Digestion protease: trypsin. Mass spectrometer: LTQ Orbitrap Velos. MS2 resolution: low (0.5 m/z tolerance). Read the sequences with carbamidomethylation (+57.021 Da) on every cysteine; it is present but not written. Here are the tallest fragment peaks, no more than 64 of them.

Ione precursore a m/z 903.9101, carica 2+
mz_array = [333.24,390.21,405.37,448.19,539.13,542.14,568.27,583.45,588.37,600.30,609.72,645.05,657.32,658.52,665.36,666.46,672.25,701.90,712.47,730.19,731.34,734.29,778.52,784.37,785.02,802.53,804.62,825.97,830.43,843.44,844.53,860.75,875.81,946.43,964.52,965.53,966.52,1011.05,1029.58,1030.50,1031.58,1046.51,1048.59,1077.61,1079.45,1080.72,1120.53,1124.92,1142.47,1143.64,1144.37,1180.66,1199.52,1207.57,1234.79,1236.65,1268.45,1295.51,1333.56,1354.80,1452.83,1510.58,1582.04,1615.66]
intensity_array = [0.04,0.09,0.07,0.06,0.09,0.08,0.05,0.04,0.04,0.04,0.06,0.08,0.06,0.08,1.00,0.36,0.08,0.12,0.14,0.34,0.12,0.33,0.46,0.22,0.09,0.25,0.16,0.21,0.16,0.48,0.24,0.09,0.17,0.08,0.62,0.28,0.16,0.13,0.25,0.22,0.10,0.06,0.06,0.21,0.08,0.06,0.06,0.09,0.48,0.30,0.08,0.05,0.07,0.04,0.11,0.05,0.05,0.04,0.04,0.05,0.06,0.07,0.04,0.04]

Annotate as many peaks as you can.
448.19 (y4) | 665.36 (y6) | 666.46 (y6 M+1) | 712.47 (b6-H2O) | 730.19 (b6) | 731.34 (b6 M+1) | 734.29 (y12++) | 778.52 (y7) | 784.37 (y13++) | 843.44 (b7) | 844.53 (b7 M+1) | 946.43 (y8-H2O) | 964.52 (y8) | 965.53 (y8 M+1) | 1029.58 (b8) | 1077.61 (y9) | 1142.47 (b9) | 1143.64 (b9 M+1) | 1199.52 (b10) | 1615.66 (b14-NH3)

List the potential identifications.
[Gln->pyro-Glu]-QQTPEYLWIGCSDAR (confident)

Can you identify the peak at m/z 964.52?
m/z 964.52 is y8: the last 8 residues (WIGCSDAR), charge 1+.

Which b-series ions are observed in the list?
b6, b7, b8, b9 and b10.